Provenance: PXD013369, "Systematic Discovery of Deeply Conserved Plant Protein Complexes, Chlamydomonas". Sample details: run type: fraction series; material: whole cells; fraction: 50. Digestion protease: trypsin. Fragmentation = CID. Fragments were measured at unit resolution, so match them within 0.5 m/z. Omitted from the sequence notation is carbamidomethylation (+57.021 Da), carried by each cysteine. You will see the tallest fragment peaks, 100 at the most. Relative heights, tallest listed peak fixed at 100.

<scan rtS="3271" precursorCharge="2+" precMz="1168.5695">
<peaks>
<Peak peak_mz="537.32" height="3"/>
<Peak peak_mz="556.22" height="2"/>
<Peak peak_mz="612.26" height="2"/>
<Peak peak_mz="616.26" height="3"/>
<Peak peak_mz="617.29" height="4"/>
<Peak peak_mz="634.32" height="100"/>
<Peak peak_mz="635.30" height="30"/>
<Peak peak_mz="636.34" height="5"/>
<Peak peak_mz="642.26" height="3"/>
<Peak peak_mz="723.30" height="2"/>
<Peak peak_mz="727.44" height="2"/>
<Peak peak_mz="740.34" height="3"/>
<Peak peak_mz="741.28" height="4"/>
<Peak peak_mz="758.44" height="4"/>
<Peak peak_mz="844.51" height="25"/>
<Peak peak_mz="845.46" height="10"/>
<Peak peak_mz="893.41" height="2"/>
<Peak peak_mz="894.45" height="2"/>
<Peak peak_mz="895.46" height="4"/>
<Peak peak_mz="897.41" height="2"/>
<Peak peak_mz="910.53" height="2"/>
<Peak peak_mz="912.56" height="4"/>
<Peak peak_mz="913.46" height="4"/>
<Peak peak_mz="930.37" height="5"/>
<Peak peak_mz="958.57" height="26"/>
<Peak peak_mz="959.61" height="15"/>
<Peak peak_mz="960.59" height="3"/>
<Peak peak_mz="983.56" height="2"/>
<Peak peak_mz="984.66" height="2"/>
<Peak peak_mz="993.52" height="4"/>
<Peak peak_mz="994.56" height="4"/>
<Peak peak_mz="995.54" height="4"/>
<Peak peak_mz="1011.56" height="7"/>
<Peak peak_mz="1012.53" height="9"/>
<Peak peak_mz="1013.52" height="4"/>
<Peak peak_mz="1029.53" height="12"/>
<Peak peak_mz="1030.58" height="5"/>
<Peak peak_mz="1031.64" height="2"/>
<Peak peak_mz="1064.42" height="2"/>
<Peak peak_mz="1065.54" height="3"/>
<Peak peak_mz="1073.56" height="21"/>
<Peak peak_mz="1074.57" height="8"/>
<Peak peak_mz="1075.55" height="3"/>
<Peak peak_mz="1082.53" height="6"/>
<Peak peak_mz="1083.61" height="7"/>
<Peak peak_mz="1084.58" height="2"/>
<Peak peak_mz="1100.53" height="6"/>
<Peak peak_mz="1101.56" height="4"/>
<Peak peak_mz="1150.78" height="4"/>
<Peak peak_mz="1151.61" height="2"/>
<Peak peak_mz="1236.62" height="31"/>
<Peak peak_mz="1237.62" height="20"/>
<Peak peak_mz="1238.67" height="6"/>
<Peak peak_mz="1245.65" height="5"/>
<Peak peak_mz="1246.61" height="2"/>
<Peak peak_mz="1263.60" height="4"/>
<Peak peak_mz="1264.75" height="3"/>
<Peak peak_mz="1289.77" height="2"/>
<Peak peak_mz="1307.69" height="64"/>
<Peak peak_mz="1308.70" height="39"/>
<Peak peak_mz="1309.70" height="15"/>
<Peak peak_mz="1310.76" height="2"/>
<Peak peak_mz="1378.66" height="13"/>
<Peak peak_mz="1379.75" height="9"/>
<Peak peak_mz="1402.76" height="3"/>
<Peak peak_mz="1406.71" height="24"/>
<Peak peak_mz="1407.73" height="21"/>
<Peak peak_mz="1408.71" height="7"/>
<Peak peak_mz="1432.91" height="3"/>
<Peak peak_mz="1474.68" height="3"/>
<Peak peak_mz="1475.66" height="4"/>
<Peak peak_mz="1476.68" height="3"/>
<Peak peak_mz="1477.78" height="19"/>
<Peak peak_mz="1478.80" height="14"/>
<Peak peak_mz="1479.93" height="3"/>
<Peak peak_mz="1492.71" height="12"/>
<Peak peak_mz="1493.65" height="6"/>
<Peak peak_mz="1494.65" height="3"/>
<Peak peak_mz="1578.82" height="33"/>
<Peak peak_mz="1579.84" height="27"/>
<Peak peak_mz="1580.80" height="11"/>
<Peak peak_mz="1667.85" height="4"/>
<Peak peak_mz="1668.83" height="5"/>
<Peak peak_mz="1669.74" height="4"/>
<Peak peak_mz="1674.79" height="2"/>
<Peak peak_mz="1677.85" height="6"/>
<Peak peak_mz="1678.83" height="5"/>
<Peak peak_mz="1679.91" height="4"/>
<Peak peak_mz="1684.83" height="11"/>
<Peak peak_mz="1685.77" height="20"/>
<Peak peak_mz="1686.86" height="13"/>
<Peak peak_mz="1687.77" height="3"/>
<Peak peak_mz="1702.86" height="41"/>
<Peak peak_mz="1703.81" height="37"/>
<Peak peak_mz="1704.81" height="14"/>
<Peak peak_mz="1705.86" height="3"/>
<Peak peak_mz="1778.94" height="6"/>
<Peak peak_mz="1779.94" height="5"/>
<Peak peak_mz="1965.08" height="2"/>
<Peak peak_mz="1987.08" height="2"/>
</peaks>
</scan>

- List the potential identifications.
  * WNAGETVTAVAYDNPIPGFGTR: 99%

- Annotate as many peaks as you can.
  y5 537.32 | y6-H2O 616.26 | y6-NH3 617.29 | y6 634.32 | y6 isotope 635.30 | b6-NH3 642.26 | b7-H2O 740.34 | b7-NH3 741.28 | b7 758.44 | y8 844.51 | y8 isotope 845.46 | b9-H2O 912.56 | b9 930.37 | y9 958.57 | y9 isotope 959.61 | b10-H2O 1011.56 | b10-NH3 1012.53 | b10-NH3 isotope 1013.52 | b10 1029.53 | b10 isotope 1030.58 | y10 1073.56 | y10 isotope 1074.57 | b11-H2O 1082.53 | b11-NH3 1083.61 | b11-NH3 isotope 1084.58 | b11 1100.53 | b11 isotope 1101.56 | y11 1236.62 | y11 isotope 1237.62 | b12-H2O 1245.65 | b12 1263.60 | b12 isotope 1264.75 | y12 1307.69 | y12 isotope 1308.70 | b13 1378.66 | b13 isotope 1379.75 | y13 1406.71 | y13 isotope 1407.73 | b14-H2O 1474.68 | b14-NH3 1475.66 | b14-NH3 isotope 1476.68 | y14 1477.78 | y14 isotope 1478.80 | b14 1492.71 | b14 isotope 1493.65 | y15 1578.82 | y15 isotope 1579.84 | a16 1674.79 | y16 1677.85 | y16 isotope 1678.83 | b16-H2O 1684.83 | b16-NH3 1685.77 | b16-NH3 isotope 1686.86 | b16 1702.86 | b16 isotope 1703.81 | y17 1778.94 | y17 isotope 1779.94 | y19 1965.08